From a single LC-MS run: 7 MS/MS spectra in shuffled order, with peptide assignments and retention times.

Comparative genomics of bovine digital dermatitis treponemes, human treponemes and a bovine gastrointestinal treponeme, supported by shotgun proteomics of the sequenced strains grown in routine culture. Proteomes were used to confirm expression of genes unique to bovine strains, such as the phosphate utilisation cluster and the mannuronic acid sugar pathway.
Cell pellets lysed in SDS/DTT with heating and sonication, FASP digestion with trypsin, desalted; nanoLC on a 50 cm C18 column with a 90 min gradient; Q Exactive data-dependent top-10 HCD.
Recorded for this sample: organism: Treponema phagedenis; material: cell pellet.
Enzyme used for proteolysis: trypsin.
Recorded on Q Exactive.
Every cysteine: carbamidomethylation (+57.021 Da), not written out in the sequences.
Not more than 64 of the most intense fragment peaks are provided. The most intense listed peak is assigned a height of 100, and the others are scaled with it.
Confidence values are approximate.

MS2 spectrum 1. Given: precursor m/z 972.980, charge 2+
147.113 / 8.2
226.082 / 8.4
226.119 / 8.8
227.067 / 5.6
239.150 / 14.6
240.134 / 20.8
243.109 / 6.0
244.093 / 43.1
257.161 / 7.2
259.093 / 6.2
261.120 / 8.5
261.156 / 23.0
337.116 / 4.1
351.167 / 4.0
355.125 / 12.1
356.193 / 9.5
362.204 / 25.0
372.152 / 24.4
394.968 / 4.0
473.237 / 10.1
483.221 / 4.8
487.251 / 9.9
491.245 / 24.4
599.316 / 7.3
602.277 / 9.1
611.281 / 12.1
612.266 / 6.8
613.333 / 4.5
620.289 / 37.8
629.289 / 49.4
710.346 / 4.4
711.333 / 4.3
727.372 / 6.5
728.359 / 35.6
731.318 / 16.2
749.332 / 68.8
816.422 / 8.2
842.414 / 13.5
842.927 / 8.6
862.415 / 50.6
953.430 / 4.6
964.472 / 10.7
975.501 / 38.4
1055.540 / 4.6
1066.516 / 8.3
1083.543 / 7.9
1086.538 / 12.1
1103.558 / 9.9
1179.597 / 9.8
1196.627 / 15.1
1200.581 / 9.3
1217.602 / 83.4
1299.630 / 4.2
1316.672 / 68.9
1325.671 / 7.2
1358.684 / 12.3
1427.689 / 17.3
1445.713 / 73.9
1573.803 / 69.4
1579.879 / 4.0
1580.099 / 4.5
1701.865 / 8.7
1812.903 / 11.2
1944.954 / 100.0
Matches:
1. DQQKEVNQLIEEETNK, 99%
Assigned peaks:
147.113 / 8.2 y1
226.082 / 8.4 b2-H2O
226.119 / 8.8 ?
227.067 / 5.6 b2-NH3
239.150 / 14.6 ?
240.134 / 20.8 ?
243.109 / 6.0 internal NQ
244.093 / 43.1 b2
257.161 / 7.2 internal QK
259.093 / 6.2 internal EE
261.120 / 8.5 ?
261.156 / 23.0 y2
337.116 / 4.1 ?
351.167 / 4.0 ?
355.125 / 12.1 b3-NH3
356.193 / 9.5 internal NQL
362.204 / 25.0 y3
372.152 / 24.4 b3
394.968 / 4.0 ?
473.237 / 10.1 y4-H2O
483.221 / 4.8 b4-NH3
487.251 / 9.9 ?
491.245 / 24.4 y4
599.316 / 7.3 ?
602.277 / 9.1 y5-H2O
611.281 / 12.1 b5-H2O
612.266 / 6.8 b5-NH3
613.333 / 4.5 ?
620.289 / 37.8 y5
629.289 / 49.4 b5
710.346 / 4.4 b6-H2O
711.333 / 4.3 b6-NH3
727.372 / 6.5 ?
728.359 / 35.6 b6
731.318 / 16.2 y6-H2O
749.332 / 68.8 y6
816.422 / 8.2 ?
842.414 / 13.5 ?
842.927 / 8.6 y14-NH3++
862.415 / 50.6 y7
953.430 / 4.6 b8-NH3
964.472 / 10.7 p-NH3++
975.501 / 38.4 y8
1055.540 / 4.6 ?
1066.516 / 8.3 b9-NH3
1083.543 / 7.9 b9
1086.538 / 12.1 y9-NH3
1103.558 / 9.9 y9
1179.597 / 9.8 b10-NH3
1196.627 / 15.1 b10
1200.581 / 9.3 y10-NH3
1217.602 / 83.4 y10
1299.630 / 4.2 ?
1316.672 / 68.9 y11
1325.671 / 7.2 b11
1358.684 / 12.3 ?
1427.689 / 17.3 ?
1445.713 / 73.9 y12
1573.803 / 69.4 y13
1579.879 / 4.0 ?
1580.099 / 4.5 ?
1701.865 / 8.7 y14
1812.903 / 11.2 y15-NH3
1944.954 / 100.0 p
RT: 45.3 min

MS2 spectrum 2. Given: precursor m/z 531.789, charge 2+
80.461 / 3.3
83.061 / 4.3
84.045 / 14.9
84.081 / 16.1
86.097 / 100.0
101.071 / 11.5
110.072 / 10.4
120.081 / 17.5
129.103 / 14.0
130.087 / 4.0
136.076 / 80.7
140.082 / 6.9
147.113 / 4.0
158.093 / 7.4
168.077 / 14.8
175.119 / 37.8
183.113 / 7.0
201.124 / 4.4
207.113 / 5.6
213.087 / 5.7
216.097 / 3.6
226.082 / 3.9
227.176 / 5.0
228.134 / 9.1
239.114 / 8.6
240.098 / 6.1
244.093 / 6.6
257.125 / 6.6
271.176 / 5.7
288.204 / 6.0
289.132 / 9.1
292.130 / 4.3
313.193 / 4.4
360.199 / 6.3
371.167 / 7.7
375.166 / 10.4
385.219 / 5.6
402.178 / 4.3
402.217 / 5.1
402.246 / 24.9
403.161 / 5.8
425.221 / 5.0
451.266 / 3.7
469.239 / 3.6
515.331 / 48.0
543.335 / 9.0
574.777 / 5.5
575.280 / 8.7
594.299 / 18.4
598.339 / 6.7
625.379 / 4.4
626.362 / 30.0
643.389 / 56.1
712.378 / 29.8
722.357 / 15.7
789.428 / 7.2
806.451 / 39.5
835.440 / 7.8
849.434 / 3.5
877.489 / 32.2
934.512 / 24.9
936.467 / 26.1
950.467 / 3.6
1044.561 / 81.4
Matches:
1. QGAYQINLR, 99%
Assigned peaks:
80.461 / 3.3 ?
83.061 / 4.3 ?
84.045 / 14.9 imm(Q-NH3)
84.081 / 16.1 ?
86.097 / 100.0 imm(L/I)
101.071 / 11.5 a1
110.072 / 10.4 ?
120.081 / 17.5 ?
129.103 / 14.0 ?
130.087 / 4.0 ?
136.076 / 80.7 imm(Y)
140.082 / 6.9 ?
147.113 / 4.0 ?
158.093 / 7.4 a2
168.077 / 14.8 b2-H2O
175.119 / 37.8 y1
183.113 / 7.0 ?
201.124 / 4.4 ?
207.113 / 5.6 ?
213.087 / 5.7 ?
216.097 / 3.6 ?
226.082 / 3.9 ?
227.176 / 5.0 ?
228.134 / 9.1 ?
239.114 / 8.6 b3-H2O
240.098 / 6.1 b3-NH3
244.093 / 6.6 ?
257.125 / 6.6 b3
271.176 / 5.7 y2-NH3
288.204 / 6.0 y2
289.132 / 9.1 ?
292.130 / 4.3 internal YQ
313.193 / 4.4 ?
360.199 / 6.3 ?
371.167 / 7.7 ?
375.166 / 10.4 ?
385.219 / 5.6 y3-NH3
402.178 / 4.3 b4-H2O
402.217 / 5.1 ?
402.246 / 24.9 y3
403.161 / 5.8 b4-NH3
425.221 / 5.0 ?
451.266 / 3.7 ?
469.239 / 3.6 ?
515.331 / 48.0 y4
543.335 / 9.0 ?
574.777 / 5.5 ?
575.280 / 8.7 ?
594.299 / 18.4 ?
598.339 / 6.7 ?
625.379 / 4.4 ?
626.362 / 30.0 y5-NH3
643.389 / 56.1 y5
712.378 / 29.8 ?
722.357 / 15.7 ?
789.428 / 7.2 y6-NH3
806.451 / 39.5 y6
835.440 / 7.8 ?
849.434 / 3.5 ?
877.489 / 32.2 y7
934.512 / 24.9 y8
936.467 / 26.1 ?
950.467 / 3.6 ?
1044.561 / 81.4 ?
Probable co-eluting peptide: INESPDSHNFYLR, 3+, precursor 531.26. Ions: 228.134 b2, 451.266 y3, 598.339 y4, 712.378 y5, 849.434 y6, 936.467 y7
RT: 38.5 min

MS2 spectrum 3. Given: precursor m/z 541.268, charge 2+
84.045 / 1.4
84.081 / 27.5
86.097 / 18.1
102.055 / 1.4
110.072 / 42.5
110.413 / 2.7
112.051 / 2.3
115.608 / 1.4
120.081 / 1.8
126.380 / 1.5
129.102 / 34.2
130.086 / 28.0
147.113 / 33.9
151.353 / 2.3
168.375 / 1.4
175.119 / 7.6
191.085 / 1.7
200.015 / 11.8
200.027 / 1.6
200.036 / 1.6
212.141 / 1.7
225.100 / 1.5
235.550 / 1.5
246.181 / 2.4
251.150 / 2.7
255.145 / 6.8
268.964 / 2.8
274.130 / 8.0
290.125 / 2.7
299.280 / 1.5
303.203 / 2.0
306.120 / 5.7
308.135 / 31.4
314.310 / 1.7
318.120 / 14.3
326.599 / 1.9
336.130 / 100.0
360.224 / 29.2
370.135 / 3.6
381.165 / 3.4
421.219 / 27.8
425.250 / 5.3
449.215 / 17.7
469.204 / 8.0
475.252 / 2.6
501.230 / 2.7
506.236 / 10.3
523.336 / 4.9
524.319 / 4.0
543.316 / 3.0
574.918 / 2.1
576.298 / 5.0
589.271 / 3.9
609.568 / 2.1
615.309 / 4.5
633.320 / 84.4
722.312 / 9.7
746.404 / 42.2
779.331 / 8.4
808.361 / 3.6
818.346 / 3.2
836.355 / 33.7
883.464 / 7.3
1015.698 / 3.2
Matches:
1. [Gln->pyro-Glu]-QSHLGTDGGVK, 99%
Assigned peaks:
84.045 / 1.4 a1
84.081 / 27.5 imm(K-NH3)
86.097 / 18.1 imm(L/I)
102.055 / 1.4 ?
110.072 / 42.5 imm(H)
110.413 / 2.7 ?
112.051 / 2.3 ?
115.608 / 1.4 ?
120.081 / 1.8 ?
126.380 / 1.5 ?
129.102 / 34.2 y1-H2O
130.086 / 28.0 y1-NH3
147.113 / 33.9 y1
151.353 / 2.3 ?
168.375 / 1.4 ?
175.119 / 7.6 ?
191.085 / 1.7 ?
200.015 / 11.8 ?
200.027 / 1.6 ?
200.036 / 1.6 ?
212.141 / 1.7 ?
225.100 / 1.5 internal SH
235.550 / 1.5 ?
246.181 / 2.4 y2
251.150 / 2.7 internal HL
255.145 / 6.8 ?
268.964 / 2.8 ?
274.130 / 8.0 ?
290.125 / 2.7 ?
299.280 / 1.5 ?
303.203 / 2.0 y3
306.120 / 5.7 ?
308.135 / 31.4 a3
314.310 / 1.7 ?
318.120 / 14.3 b3-H2O
326.599 / 1.9 ?
336.130 / 100.0 b3
360.224 / 29.2 y4
370.135 / 3.6 ?
381.165 / 3.4 b8-H2O++
421.219 / 27.8 a4
425.250 / 5.3 ?
449.215 / 17.7 b4
469.204 / 8.0 ?
475.252 / 2.6 y5
501.230 / 2.7 ?
506.236 / 10.3 b5
523.336 / 4.9 ?
524.319 / 4.0 ?
543.316 / 3.0 ?
574.918 / 2.1 ?
576.298 / 5.0 y6
589.271 / 3.9 b6-H2O
609.568 / 2.1 ?
615.309 / 4.5 y7-H2O
633.320 / 84.4 y7
722.312 / 9.7 b7
746.404 / 42.2 y8
779.331 / 8.4 b8
808.361 / 3.6 a9
818.346 / 3.2 b9-H2O
836.355 / 33.7 b9
883.464 / 7.3 y9
1015.698 / 3.2 ?
RT: 23.8 min

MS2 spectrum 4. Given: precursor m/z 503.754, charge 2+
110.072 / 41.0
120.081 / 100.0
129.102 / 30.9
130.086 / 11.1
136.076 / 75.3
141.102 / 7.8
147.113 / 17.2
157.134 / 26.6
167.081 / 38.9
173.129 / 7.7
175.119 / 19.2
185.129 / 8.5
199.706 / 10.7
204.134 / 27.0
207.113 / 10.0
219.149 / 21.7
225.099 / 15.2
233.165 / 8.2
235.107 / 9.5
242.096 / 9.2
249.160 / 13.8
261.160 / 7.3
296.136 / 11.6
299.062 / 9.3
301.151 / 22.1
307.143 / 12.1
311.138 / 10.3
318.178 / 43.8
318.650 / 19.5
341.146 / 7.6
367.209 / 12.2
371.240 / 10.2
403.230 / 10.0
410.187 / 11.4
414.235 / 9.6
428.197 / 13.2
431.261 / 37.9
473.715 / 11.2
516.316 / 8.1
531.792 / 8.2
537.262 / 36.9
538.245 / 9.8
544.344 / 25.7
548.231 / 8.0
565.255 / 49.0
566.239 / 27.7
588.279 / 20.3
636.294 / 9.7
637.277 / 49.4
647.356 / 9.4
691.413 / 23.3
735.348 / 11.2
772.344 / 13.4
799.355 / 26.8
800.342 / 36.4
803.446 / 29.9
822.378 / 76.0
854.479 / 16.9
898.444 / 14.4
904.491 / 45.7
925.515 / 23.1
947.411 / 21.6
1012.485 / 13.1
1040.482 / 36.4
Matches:
1. AISFYYSR, 95%
Assigned peaks:
110.072 / 41.0 ?
120.081 / 100.0 imm(F)
129.102 / 30.9 ?
130.086 / 11.1 ?
136.076 / 75.3 imm(Y)
141.102 / 7.8 ?
147.113 / 17.2 ?
157.134 / 26.6 a2
167.081 / 38.9 ?
173.129 / 7.7 ?
175.119 / 19.2 y1
185.129 / 8.5 b2
199.706 / 10.7 ?
204.134 / 27.0 ?
207.113 / 10.0 ?
219.149 / 21.7 ?
225.099 / 15.2 ?
233.165 / 8.2 ?
235.107 / 9.5 ?
242.096 / 9.2 ?
249.160 / 13.8 ?
261.160 / 7.3 ?
296.136 / 11.6 ?
299.062 / 9.3 ?
301.151 / 22.1 ?
307.143 / 12.1 ?
311.138 / 10.3 ?
318.178 / 43.8 ?
318.650 / 19.5 ?
341.146 / 7.6 ?
367.209 / 12.2 ?
371.240 / 10.2 ?
403.230 / 10.0 ?
410.187 / 11.4 ?
414.235 / 9.6 ?
428.197 / 13.2 ?
431.261 / 37.9 ?
473.715 / 11.2 ?
516.316 / 8.1 ?
531.792 / 8.2 ?
537.262 / 36.9 ?
538.245 / 9.8 ?
544.344 / 25.7 ?
548.231 / 8.0 ?
565.255 / 49.0 ?
566.239 / 27.7 ?
588.279 / 20.3 y4
636.294 / 9.7 ?
637.277 / 49.4 ?
647.356 / 9.4 ?
691.413 / 23.3 ?
735.348 / 11.2 y5
772.344 / 13.4 ?
799.355 / 26.8 ?
800.342 / 36.4 ?
803.446 / 29.9 ?
822.378 / 76.0 y6
854.479 / 16.9 ?
898.444 / 14.4 ?
904.491 / 45.7 ?
925.515 / 23.1 ?
947.411 / 21.6 ?
1012.485 / 13.1 ?
1040.482 / 36.4 ?
RT: 45.1 min

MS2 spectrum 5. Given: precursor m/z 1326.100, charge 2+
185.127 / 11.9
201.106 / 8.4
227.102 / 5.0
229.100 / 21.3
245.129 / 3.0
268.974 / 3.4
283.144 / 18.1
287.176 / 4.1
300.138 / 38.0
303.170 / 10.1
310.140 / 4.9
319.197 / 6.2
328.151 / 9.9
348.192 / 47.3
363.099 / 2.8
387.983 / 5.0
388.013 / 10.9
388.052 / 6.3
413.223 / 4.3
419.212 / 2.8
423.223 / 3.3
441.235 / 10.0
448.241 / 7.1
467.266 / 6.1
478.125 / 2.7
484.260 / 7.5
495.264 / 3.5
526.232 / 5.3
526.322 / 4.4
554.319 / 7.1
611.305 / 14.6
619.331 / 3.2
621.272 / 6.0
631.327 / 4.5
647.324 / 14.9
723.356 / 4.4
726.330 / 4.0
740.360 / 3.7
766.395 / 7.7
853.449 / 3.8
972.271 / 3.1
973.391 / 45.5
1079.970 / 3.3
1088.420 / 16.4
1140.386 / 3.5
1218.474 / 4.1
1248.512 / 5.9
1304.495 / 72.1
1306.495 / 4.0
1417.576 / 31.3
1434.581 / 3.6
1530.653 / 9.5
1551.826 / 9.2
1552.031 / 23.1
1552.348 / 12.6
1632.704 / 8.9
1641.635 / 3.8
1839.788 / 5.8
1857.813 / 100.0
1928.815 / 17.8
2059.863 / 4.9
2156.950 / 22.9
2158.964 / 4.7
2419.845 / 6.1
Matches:
1. LAYFPMAPETLLSEDSCDYETAK, 99%
Assigned peaks:
185.127 / 11.9 b2
201.106 / 8.4 internal PM-CO
227.102 / 5.0 internal PE
229.100 / 21.3 internal PM
245.129 / 3.0 internal FP
268.974 / 3.4 ?
283.144 / 18.1 ?
287.176 / 4.1 ?
300.138 / 38.0 internal PMA
303.170 / 10.1 ?
310.140 / 4.9 internal PET-H2O
319.197 / 6.2 y3
328.151 / 9.9 internal PET
348.192 / 47.3 b3
363.099 / 2.8 internal DSC
387.983 / 5.0 ?
388.013 / 10.9 ?
388.052 / 6.3 ?
413.223 / 4.3 ?
419.212 / 2.8 ?
423.223 / 3.3 ?
441.235 / 10.0 internal PETL
448.241 / 7.1 y4
467.266 / 6.1 a4
478.125 / 2.7 internal DSCD
484.260 / 7.5 ?
495.264 / 3.5 b4
526.232 / 5.3 internal PMAPE
526.322 / 4.4 ?
554.319 / 7.1 internal PETLL
611.305 / 14.6 y5
619.331 / 3.2 ?
621.272 / 6.0 ?
631.327 / 4.5 ?
647.324 / 14.9 ?
723.356 / 4.4 b6
726.330 / 4.0 y6
740.360 / 3.7 ?
766.395 / 7.7 ?
853.449 / 3.8 ?
972.271 / 3.1 ?
973.391 / 45.5 y8
1079.970 / 3.3 ?
1088.420 / 16.4 y9
1140.386 / 3.5 ?
1218.474 / 4.1 ?
1248.512 / 5.9 ?
1304.495 / 72.1 y11
1306.495 / 4.0 ?
1417.576 / 31.3 y12
1434.581 / 3.6 ?
1530.653 / 9.5 y13
1551.826 / 9.2 ?
1552.031 / 23.1 ?
1552.348 / 12.6 ?
1632.704 / 8.9 ?
1641.635 / 3.8 ?
1839.788 / 5.8 y16-H2O
1857.813 / 100.0 y16
1928.815 / 17.8 y17
2059.863 / 4.9 y18
2156.950 / 22.9 y19
2158.964 / 4.7 ?
2419.845 / 6.1 ?
RT: 74.0 min

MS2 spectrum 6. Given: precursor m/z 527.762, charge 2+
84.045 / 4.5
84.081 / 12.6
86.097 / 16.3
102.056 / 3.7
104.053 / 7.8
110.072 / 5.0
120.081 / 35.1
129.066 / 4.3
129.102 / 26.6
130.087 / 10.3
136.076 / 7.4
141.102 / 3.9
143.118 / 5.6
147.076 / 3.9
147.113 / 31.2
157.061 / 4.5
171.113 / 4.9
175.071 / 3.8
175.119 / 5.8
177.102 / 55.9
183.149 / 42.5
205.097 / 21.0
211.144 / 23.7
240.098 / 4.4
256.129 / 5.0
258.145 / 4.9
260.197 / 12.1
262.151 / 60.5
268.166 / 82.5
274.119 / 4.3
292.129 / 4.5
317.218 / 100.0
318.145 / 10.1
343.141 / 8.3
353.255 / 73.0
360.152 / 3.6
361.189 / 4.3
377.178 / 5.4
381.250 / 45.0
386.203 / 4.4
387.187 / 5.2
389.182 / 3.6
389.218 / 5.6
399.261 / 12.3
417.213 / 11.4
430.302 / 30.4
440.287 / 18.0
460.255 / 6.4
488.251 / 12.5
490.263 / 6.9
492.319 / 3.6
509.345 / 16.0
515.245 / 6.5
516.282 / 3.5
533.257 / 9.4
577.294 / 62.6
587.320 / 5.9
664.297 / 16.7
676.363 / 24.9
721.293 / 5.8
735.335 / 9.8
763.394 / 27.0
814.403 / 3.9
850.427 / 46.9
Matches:
1. GFSSVSIDSR, 99%
Assigned peaks:
84.045 / 4.5 ?
84.081 / 12.6 ?
86.097 / 16.3 imm(L/I)
102.056 / 3.7 ?
104.053 / 7.8 ?
110.072 / 5.0 ?
120.081 / 35.1 imm(F)
129.066 / 4.3 ?
129.102 / 26.6 ?
130.087 / 10.3 ?
136.076 / 7.4 ?
141.102 / 3.9 ?
143.118 / 5.6 ?
147.076 / 3.9 ?
147.113 / 31.2 ?
157.061 / 4.5 ?
171.113 / 4.9 ?
175.071 / 3.8 ?
175.119 / 5.8 y1
177.102 / 55.9 a2
183.149 / 42.5 ?
205.097 / 21.0 b2
211.144 / 23.7 ?
240.098 / 4.4 ?
256.129 / 5.0 ?
258.145 / 4.9 ?
260.197 / 12.1 ?
262.151 / 60.5 y2
268.166 / 82.5 ?
274.119 / 4.3 b3-H2O
292.129 / 4.5 b3
317.218 / 100.0 ?
318.145 / 10.1 ?
343.141 / 8.3 ?
353.255 / 73.0 ?
360.152 / 3.6 y3-NH3
361.189 / 4.3 ?
377.178 / 5.4 y3
381.250 / 45.0 ?
386.203 / 4.4 ?
387.187 / 5.2 ?
389.182 / 3.6 ?
389.218 / 5.6 ?
399.261 / 12.3 ?
417.213 / 11.4 ?
430.302 / 30.4 ?
440.287 / 18.0 ?
460.255 / 6.4 ?
488.251 / 12.5 ?
490.263 / 6.9 y4
492.319 / 3.6 ?
509.345 / 16.0 ?
515.245 / 6.5 ?
516.282 / 3.5 ?
533.257 / 9.4 ?
577.294 / 62.6 y5
587.320 / 5.9 ?
664.297 / 16.7 ?
676.363 / 24.9 y6
721.293 / 5.8 ?
735.335 / 9.8 ?
763.394 / 27.0 y7
814.403 / 3.9 ?
850.427 / 46.9 y8
Probable co-eluting peptide: APGYVVSSSAMEQEK, 3+, precursor 528.25. Ions: 147.113 y1, 389.182 b4, 488.251 b5, 533.257 y4, 587.320 b6, 664.297 y5, 735.335 y6
RT: 37.2 min

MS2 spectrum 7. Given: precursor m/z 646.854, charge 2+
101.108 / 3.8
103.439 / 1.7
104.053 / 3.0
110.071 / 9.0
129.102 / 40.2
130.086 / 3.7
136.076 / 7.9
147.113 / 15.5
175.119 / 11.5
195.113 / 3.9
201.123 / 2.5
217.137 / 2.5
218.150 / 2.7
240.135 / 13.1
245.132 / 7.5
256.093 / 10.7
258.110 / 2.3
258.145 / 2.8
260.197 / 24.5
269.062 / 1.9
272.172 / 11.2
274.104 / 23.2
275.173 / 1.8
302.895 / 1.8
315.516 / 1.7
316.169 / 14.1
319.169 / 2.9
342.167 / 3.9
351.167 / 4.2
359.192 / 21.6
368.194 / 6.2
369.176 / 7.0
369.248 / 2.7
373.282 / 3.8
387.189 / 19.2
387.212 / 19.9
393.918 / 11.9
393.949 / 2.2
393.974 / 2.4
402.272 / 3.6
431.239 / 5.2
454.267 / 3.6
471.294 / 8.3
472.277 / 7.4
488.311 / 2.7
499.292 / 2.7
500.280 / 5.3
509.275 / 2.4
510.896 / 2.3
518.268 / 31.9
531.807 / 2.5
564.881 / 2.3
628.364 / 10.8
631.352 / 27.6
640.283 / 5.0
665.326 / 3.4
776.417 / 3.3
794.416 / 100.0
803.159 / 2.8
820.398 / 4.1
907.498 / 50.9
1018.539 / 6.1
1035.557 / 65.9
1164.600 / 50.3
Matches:
1. KEQIYISAGQR, 99%
Assigned peaks:
101.108 / 3.8 a1
103.439 / 1.7 ?
104.053 / 3.0 ?
110.071 / 9.0 ?
129.102 / 40.2 ?
130.086 / 3.7 ?
136.076 / 7.9 imm(Y)
147.113 / 15.5 ?
175.119 / 11.5 y1
195.113 / 3.9 ?
201.123 / 2.5 internal IS
217.137 / 2.5 ?
218.150 / 2.7 ?
240.135 / 13.1 b2-H2O
245.132 / 7.5 ?
256.093 / 10.7 ?
258.110 / 2.3 internal EQ
258.145 / 2.8 b2
260.197 / 24.5 ?
269.062 / 1.9 ?
272.172 / 11.2 ?
274.104 / 23.2 ?
275.173 / 1.8 ?
302.895 / 1.8 ?
315.516 / 1.7 ?
316.169 / 14.1 ?
319.169 / 2.9 ?
342.167 / 3.9 ?
351.167 / 4.2 ?
359.192 / 21.6 ?
368.194 / 6.2 b3-H2O
369.176 / 7.0 b3-NH3
369.248 / 2.7 ?
373.282 / 3.8 ?
387.189 / 19.2 ?
387.212 / 19.9 ?
393.918 / 11.9 ?
393.949 / 2.2 ?
393.974 / 2.4 ?
402.272 / 3.6 ?
431.239 / 5.2 y4
454.267 / 3.6 ?
471.294 / 8.3 a4
472.277 / 7.4 ?
488.311 / 2.7 ?
499.292 / 2.7 b4
500.280 / 5.3 ?
509.275 / 2.4 y9-H2O++
510.896 / 2.3 ?
518.268 / 31.9 y5
531.807 / 2.5 ?
564.881 / 2.3 ?
628.364 / 10.8 ?
631.352 / 27.6 y6
640.283 / 5.0 ?
665.326 / 3.4 ?
776.417 / 3.3 ?
794.416 / 100.0 y7
803.159 / 2.8 ?
820.398 / 4.1 ?
907.498 / 50.9 y8
1018.539 / 6.1 y9-NH3
1035.557 / 65.9 y9
1164.600 / 50.3 y10
RT: 26.7 min